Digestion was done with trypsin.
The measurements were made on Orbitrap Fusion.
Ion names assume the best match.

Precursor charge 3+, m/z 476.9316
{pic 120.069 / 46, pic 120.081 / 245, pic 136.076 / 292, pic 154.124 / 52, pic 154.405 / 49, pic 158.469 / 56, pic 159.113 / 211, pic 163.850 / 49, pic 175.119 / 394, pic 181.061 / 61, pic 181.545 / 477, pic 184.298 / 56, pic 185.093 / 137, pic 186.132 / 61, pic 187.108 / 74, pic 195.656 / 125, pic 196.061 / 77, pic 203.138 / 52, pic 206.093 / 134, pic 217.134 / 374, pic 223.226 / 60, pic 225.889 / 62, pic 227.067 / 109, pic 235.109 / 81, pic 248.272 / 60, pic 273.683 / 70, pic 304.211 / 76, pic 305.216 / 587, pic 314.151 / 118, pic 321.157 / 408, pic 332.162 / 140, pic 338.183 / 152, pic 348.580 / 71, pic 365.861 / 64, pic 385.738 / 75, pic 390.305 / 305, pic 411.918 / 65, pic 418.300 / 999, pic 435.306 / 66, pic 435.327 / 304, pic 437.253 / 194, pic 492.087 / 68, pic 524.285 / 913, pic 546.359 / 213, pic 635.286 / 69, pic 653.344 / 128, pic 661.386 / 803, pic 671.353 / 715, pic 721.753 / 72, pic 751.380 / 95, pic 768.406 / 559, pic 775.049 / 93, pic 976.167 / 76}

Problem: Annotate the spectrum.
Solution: y1 at 175.119; y2 at 338.183; y3 at 437.253; y4 at 524.285; y5 at 671.353; y6 at 768.406; b1 at 418.300; b2 at 546.359; b3 at 661.386; y2-NH3 at 321.157; y5-H2O at 653.344; y6-NH3 at 751.380; a1 at 390.305; internal SV-CO at 159.113; internal SV at 187.108; internal FS at 235.109; internal PFS-H2O at 314.151; internal PFS at 332.162; imm F at 120.081; imm Y at 136.076; cleaved tag at 305.216

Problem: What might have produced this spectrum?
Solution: (tmtpro)-LQDPFSVYR
Chance of being right: 0.99
Other contenders: none in contention

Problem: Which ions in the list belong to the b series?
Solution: b1, b2 and b3.

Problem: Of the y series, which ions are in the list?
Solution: y1, y2, y3, y4, y5 and y6.

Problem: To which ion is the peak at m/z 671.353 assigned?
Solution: That peak, m/z 671.353, is y5: the last 5 residues (FSVYR), charge 1+.

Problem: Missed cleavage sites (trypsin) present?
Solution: No missed cleavages.